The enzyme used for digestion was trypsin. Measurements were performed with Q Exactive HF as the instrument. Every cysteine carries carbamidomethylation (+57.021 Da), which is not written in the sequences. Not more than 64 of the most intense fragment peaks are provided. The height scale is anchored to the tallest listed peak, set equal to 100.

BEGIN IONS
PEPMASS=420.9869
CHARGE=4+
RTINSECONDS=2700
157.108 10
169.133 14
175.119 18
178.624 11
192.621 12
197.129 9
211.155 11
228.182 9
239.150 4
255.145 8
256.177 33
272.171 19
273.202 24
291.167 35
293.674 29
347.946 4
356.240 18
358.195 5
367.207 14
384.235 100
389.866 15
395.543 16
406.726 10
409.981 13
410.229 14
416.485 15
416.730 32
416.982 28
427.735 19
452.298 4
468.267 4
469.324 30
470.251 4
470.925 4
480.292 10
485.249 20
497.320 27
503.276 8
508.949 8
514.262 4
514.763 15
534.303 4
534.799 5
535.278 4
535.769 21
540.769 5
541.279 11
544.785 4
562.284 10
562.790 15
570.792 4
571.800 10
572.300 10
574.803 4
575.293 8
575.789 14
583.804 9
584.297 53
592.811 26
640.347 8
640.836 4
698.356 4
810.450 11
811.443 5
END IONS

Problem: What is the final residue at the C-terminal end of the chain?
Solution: R (arginine).

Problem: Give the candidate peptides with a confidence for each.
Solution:
1. RVQLPTDRETGRPR 0.99

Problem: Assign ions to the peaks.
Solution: 157.108 is y1-18, 175.119 is y1, 192.621 is b3^2, 228.182 is a2, 239.150 is b2-17, 255.145 is y2-17, 256.177 is b2, 272.171 is y2, 291.167 is y7^3, 293.674 is y5^2, 356.240 is a3, 358.195 is y6^2, 367.207 is b3-17, 384.235 is b3, 395.543 is y10^3, 416.485 is p-18^4, 416.730 is p-17^4, 416.982 is p-17^4 M+1, 427.735 is y7-17^2, 468.267 is y4-17, 469.324 is a4, 480.292 is b4-17, 485.249 is y8-17^2, 497.320 is b4, 508.949 is y13^3, 535.278 is y9-18^2, 535.769 is y9-17^2, 583.804 is y10-18^2, 584.297 is y10-17^2, 592.811 is y10^2, 640.347 is y11-18^2, 640.836 is y11-17^2, 698.356 is y6-17, 810.450 is b7

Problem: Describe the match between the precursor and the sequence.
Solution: From the calculated m/z, 420.9868, an error of +0.3 ppm follows.